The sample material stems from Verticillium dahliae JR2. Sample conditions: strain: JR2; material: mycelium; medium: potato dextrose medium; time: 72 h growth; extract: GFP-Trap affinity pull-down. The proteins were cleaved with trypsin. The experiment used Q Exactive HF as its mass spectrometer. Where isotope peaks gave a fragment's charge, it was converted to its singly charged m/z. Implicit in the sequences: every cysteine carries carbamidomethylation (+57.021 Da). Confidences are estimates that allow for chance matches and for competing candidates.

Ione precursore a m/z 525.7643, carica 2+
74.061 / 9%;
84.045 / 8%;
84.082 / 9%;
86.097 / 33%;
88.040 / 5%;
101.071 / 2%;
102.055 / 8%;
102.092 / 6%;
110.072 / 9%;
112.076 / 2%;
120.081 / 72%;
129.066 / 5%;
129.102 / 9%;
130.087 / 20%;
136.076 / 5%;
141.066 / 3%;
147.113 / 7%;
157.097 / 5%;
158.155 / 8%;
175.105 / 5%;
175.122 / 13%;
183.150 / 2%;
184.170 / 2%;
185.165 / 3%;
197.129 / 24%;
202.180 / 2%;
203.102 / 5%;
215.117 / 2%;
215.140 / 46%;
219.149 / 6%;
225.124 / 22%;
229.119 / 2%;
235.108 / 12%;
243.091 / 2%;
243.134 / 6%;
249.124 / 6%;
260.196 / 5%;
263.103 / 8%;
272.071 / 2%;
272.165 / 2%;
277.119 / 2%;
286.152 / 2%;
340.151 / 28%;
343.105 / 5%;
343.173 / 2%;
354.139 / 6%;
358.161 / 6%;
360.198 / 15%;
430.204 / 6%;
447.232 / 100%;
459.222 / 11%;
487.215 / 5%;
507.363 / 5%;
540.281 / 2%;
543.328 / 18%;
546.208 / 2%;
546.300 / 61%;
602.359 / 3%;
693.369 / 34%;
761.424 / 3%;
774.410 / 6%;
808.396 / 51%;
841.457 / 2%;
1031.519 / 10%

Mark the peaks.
{"y1+": 175.122, "y3+": 360.198, "y4+": 447.232, "y5+": 546.300, "y6+": 693.369, "y7+": 808.396, "b2+": 243.134, "b3+": 358.161, "y2-NH3+": 286.152, "y3-NH3+": 343.173, "y4-NH3+": 430.204, "y4-H2O++": 215.117, "b2-H2O+": 225.124, "b3-H2O+": 340.151, "b4-H2O+": 487.215, "a1+": 102.055, "a2+": 215.140, "int(LD)": 229.119, "int(DF-CO)": 235.108, "int(DF)": 263.103, "Imm-E-H2O": 84.045, "Imm-L/I": 86.097, "Imm-D": 88.040, "Imm-Q": 101.071, "Imm-F": 120.081}

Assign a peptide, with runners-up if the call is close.
ELDFVSGQR - 99%

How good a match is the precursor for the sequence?
-0.1 ppm, based on a calculated m/z of 525.7644.

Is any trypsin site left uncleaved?
Count: 0.